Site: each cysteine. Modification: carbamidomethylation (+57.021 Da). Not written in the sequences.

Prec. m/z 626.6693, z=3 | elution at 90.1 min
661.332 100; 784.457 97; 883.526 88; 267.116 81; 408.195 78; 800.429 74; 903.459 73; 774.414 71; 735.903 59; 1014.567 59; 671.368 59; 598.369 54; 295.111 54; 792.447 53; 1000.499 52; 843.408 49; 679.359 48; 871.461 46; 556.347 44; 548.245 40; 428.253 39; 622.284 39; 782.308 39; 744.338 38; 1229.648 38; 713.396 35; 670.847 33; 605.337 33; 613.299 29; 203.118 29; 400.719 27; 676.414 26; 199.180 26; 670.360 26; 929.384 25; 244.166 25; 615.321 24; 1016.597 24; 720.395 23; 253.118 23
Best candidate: M[Oxidation]FIIQNTMVLDKPSPK
Confidence: very strong, 99%
Modified residues: oxidation on M1
Molecular formula: C84H140N20O24S2
Error: +3.7 ppm
Intensity explained: 53%
Backbone bonds with an ion: 11 of 15
Source protein: rRNA-processing protein UTP23 homolog (UTP23, Q9BRU9)
Position in protein: 138-153
Protein's organism: Homo sapiens
Order not shown by the fragments: M1-F2, N6-T7, P13-S14, P15-K16
Fragment assignments:
  244.166 y2
  428.253 y4
  556.347 y5
  671.368 y6
  784.457 y7
  883.526 y8
  1014.567 y9
  1229.648 y11
  679.359 y12²⁺
  735.903 y13²⁺
  792.447 y14²⁺
  295.111 b2
  408.195 b3
  670.360 y12-H2O²⁺
  670.847 y12-NH3²⁺
  800.429 b7-CH4SO
  267.116 a2
  605.337 prec-CH4SO³⁺

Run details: The sample was prepared from Homo sapiens. The sample: run type: fraction series; material: cell lysate tryptic digest; method: 2D SCX-RP UHPLC-MS/MS, long gradients; fraction: SCX 100 mM salt step. Precursors were fragmented using HCD.